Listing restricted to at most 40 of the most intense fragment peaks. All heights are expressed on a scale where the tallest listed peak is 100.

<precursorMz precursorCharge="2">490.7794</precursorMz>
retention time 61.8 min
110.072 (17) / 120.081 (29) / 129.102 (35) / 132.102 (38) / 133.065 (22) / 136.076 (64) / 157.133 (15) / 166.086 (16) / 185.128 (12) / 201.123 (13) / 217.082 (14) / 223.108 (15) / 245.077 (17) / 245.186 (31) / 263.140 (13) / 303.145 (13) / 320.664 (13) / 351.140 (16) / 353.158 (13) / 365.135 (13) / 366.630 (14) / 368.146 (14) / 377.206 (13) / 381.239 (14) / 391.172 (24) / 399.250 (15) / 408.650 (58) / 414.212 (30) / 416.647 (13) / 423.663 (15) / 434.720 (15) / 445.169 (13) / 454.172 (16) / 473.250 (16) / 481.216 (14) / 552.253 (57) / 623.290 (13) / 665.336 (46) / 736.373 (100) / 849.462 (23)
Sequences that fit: {"SHQQAIALL": 0.99}
Molecular formula: C43H73N13O13
Theoretical neutral mass: 979.5451 Da
Mass error: -0.8 ppm
Bonds covered: 6 of 8
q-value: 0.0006
Precursor neutral mass: 979.544 Da
Matched peaks: imm H 110.072; y1 132.102; y2 245.186; b3 353.158; b4 481.216; b5 552.253; b6 665.336; b7 736.373; b8 849.462

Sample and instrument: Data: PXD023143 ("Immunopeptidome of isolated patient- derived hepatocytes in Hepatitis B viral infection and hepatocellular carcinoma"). Organism of origin: Homo sapiens. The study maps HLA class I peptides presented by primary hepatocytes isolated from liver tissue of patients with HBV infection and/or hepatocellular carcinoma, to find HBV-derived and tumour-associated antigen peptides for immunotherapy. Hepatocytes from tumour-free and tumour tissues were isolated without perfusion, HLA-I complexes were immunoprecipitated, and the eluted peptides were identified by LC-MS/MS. Experimental condition: extract: HLA-I bound peptides (immunoprecipitation). Undigested sample; no protease applied. MS2 spectra: HCD, acquired on Orbitrap Fusion Lumos.